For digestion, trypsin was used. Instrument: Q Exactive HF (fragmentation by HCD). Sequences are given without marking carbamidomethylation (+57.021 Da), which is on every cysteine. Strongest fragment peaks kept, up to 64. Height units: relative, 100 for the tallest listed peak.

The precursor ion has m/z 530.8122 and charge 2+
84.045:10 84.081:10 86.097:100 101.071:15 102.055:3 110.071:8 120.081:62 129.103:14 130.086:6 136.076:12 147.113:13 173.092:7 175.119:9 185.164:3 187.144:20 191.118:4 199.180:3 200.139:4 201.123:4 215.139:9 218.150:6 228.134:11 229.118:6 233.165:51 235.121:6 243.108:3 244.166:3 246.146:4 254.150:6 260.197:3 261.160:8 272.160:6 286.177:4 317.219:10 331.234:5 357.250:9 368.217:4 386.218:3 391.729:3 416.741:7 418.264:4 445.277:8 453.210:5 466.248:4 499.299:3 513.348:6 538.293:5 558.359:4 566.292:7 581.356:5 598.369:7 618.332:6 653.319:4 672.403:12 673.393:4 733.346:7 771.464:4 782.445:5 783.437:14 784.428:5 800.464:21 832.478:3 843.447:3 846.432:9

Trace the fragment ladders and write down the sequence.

Given a precursor m/z of 530.8122 and a charge of 2+, the neutral mass equals 1059.610 Da.

The y series goes from the C-terminus, and its starting value is water plus a proton (19.018):
y1 147.113: +128.095 = K
y2 218.150: +71.037 = A
y3 331.234: +113.084 = L/I
y4 445.277: +114.043 = N
y5 558.359: +113.082 = L/I
y6 672.403: +114.044 = N
y7 800.464: +128.061 = Q
Last y -> MH+ (whole peptide): 260.15 = maybe F + L/I; order not shown

Together the steps give {260.15}QNLNLAK, with each open stretch written as its mass. L is written for L/I.

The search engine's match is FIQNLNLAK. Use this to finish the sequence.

260.15 Da is FI, whose residues add up to 260.152.
Whole peptide: calculated 1059.608 Da, measured 1059.610.

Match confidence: confident
Peak identities: 147.113: y1 +K | 218.150: y2 +A | 331.234: y3 +L | 445.277: y4 +N | 558.359: y5 +L | 672.403: y6 +N | 800.464: y7 +Q | 261.160: b2 +FI | 129.103: y1-H2O | 130.086: y1-NH3 | 200.139: y2-H2O | 201.123: y2-NH3 | 783.437: y7-NH3 | 233.165: a2 | 228.134: internal-NL | 243.108: internal-QN | 84.045: Imm-Q-NH3 | 84.081: Imm-K-NH3 | 86.097: Imm-L/I | 101.071: Imm-Q | 120.081: Imm-F